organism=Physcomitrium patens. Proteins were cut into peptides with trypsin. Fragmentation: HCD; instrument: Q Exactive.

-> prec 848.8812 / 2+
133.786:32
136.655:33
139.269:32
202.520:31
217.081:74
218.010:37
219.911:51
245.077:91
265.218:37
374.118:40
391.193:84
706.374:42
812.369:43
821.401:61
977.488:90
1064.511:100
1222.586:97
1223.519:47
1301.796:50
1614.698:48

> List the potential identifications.
DEETGTSGVDTTITDR
Confidence: 0.99

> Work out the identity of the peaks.
391.193 y3, 706.374 y6, 821.401 y7, 977.488 y9, 1064.511 y10, 1222.586 y12, 245.077 b2, 374.118 b3, 217.081 a2

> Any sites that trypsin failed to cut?
None.